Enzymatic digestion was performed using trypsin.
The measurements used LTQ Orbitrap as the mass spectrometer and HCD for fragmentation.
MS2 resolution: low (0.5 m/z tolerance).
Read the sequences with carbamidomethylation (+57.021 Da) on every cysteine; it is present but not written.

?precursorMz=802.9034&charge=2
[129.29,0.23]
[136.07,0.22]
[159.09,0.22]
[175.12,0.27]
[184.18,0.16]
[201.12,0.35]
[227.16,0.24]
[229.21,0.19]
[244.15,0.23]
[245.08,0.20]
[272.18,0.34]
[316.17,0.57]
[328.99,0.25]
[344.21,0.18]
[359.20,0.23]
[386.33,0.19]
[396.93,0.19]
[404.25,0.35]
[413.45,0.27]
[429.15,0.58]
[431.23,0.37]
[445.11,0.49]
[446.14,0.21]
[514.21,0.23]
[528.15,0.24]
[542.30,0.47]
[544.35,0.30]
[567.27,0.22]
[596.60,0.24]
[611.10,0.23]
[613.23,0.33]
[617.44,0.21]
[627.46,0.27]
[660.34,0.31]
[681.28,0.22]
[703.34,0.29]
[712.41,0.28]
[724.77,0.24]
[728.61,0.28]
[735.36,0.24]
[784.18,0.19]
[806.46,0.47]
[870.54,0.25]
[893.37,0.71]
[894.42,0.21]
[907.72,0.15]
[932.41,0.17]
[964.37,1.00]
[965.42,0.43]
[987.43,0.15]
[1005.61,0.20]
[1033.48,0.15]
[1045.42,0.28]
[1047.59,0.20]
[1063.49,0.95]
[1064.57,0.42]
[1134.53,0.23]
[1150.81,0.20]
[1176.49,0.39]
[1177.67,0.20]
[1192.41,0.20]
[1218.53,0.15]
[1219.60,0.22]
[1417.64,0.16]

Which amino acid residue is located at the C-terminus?
Lysine, K.

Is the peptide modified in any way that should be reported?
No, none.

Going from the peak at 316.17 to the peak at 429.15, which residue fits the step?
The gap amounts to 112.98; the matching residue is leucine or isoleucine (L/I) at residue mass 113.08.

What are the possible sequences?
AEDLLVASASEDGTVK
ID confidence: 0.99

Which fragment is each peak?
mz,ion
201.12,b2
229.21,y2-NH3
316.17,b3
386.33,y4-H2O
404.25,y4
429.15,b4
514.21,a5
542.30,b5
703.34,y14(2+)
712.41,b7
735.36,y7
806.46,y8
870.54,b9
893.37,y9
894.42,y9 iso1
964.37,y10
965.42,y10 iso1
1063.49,y11
1064.57,y11 iso1
1176.49,y12
1177.67,y12 iso1

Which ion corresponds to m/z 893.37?
The signal at m/z 893.37 is annotated y9: the last 9 residues (SASEDGTVK), charge 1+.

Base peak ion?
m/z 964.37 is due to y10, that is, the last 10 residues (ASASEDGTVK), charge 1+.

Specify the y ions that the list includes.
y4, y7, y8, y9, y10, y11, y12 and y14.

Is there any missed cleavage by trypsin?
Missed cleavages: none.